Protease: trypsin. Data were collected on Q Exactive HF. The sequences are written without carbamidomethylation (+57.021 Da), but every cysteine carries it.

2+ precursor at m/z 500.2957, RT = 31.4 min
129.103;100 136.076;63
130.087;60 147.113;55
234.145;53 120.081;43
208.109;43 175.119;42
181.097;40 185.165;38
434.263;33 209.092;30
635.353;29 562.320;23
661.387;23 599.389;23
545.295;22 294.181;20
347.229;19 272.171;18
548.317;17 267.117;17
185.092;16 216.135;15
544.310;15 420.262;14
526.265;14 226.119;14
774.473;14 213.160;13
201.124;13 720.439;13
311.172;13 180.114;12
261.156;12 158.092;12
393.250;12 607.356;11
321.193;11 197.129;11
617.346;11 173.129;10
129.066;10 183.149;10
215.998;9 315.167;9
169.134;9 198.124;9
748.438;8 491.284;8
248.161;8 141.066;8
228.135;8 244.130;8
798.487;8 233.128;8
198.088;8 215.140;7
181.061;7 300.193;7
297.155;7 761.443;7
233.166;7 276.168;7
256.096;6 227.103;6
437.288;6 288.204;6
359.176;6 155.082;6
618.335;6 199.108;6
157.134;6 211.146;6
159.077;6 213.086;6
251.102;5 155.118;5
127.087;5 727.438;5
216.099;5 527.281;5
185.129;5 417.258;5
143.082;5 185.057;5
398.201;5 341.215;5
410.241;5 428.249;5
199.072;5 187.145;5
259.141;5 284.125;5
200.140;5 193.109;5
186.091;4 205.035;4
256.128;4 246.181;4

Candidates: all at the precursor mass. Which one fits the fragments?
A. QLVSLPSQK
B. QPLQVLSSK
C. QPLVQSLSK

Final answer: C, QPLVQSLSK. Matches (b and y ions) = 3 for A, 6 for B and 8 for C.

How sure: 0.99
Fragment matches: 147.113 = y1 | 234.145 = y2 | 347.229 = y3 | 434.263 = y4 | 562.320 = y5 | 661.387 = y6 | 774.473 = y7 | 226.119 = b2 | 129.103 = y1-18 | 130.087 = y1-17 | 216.135 = y2-18 | 544.310 = y5-18 | 545.295 = y5-17 | 208.109 = b2-18 | 209.092 = b2-17 | 321.193 = b3-18 | 420.262 = b4-18 | 548.317 = b5-18 | 635.353 = b6-18 | 748.438 = b7-18 | 198.124 = a2 | 297.155 = internal VQS-18 | 315.167 = internal VQS | 428.249 = internal LVQS